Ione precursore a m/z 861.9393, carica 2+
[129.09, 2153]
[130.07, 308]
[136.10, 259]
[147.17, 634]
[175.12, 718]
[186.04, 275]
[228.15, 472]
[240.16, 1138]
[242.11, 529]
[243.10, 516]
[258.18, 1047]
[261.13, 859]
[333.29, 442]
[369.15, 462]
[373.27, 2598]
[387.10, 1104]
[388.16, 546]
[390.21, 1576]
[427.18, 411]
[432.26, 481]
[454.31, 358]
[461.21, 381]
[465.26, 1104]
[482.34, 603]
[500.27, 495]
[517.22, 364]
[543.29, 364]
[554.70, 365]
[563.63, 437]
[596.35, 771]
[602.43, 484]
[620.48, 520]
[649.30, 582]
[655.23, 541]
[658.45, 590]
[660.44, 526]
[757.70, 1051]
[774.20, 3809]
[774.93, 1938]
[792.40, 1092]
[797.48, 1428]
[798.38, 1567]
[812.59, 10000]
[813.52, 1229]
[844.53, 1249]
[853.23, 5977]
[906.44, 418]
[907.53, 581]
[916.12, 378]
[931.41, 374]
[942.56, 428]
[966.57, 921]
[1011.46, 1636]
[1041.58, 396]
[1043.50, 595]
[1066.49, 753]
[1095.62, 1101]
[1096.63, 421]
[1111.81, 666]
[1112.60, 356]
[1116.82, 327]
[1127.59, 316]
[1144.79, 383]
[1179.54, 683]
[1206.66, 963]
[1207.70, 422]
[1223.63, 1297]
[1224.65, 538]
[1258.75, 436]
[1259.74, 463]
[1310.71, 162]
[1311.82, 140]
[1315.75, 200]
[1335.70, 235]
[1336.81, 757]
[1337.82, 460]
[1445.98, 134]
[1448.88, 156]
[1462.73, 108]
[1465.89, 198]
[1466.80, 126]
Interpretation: EKEIQEKELMGFNK
Confidence: confident, 99%
PTMs: none
Calculated monoisotopic mass: 1721.8658 Da
Precursor error: -1.0 ppm
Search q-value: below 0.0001
Protein: Structural maintenance of chromosomes protein 4 (Smc4, Q8CG47)
Position in protein: 475-488
Protein's organism: Mus musculus
Marked peaks:
* 147.17 = y1
* 261.13 = y2
* 465.26 = y4
* 596.35 = y5
* 966.57 = y8
* 1095.62 = y9
* 1223.63 = y10
* 1336.81 = y11
* 797.48 = y13++
* 258.18 = b2
* 387.10 = b3
* 500.27 = b4
* 1127.59 = b9
* 1258.75 = b10
* 1315.75 = b11
* 1462.73 = b12
* 129.09 = y1-H2O
* 390.21 = y3-H2O
* 1206.66 = y10-NH3
* 240.16 = b2-H2O
* 369.15 = b3-H2O
* 482.34 = b4-H2O
* 853.23 = parent-H2O++
* 1096.63 = y9 isotope
* 1207.70 = y10-NH3 isotope
* 1224.65 = y10 isotope
* 1337.82 = y11 isotope

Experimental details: The sample was obtained from Mus musculus. Sample conditions: strain: TX1072 female embryonic stem cell line or derived clone; material: embryonic stem cell nuclear extract; extract: anti-FLAG immunoprecipitation, on-bead digest. The peptides result from digestion with trypsin. Setup: Orbitrap Fusion, HCD. Fragment masses are of low resolution, good to about 0.5 m/z.